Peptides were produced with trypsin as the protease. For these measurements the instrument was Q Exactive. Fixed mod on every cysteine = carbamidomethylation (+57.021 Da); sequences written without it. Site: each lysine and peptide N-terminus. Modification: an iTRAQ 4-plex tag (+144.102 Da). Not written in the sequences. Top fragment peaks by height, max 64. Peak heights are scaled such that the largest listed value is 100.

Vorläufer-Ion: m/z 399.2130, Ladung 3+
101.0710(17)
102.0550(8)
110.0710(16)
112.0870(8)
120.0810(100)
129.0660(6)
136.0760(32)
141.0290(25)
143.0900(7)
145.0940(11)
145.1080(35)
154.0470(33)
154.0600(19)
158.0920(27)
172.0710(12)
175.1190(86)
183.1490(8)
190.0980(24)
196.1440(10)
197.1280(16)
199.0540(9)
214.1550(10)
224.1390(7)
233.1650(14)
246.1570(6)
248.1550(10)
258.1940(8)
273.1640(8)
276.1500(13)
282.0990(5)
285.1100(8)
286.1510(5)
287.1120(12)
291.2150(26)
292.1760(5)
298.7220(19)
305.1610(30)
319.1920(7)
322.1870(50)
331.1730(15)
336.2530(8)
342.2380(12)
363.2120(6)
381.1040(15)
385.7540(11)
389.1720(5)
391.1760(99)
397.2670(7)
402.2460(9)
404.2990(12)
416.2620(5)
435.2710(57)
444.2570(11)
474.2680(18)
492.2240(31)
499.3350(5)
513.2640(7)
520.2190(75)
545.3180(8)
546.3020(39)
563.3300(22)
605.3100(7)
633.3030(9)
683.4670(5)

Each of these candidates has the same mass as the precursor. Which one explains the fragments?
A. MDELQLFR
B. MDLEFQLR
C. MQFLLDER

A fits best. Compare the matched b and y ions: 8 for A, 6 for B and 2 for C.

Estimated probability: 99%
Fragment ions:
  101.0710 imm Q
  102.0550 imm E
  112.0870 imm R-NH3
  120.0810 imm F
  145.1080 intact tag
  158.0920 y(1)-NH3
  175.1190 y(1)
  248.1550 a(1)
  276.1500 b(1)
  305.1610 y(2)-NH3
  322.1870 y(2)
  391.1760 b(2)
  435.2710 y(3)
  492.2240 a(3)
  520.2190 b(3)
  545.3180 y(4)-H2O
  546.3020 y(4)-NH3
  563.3300 y(4)
  605.3100 a(4)
  633.3030 b(4)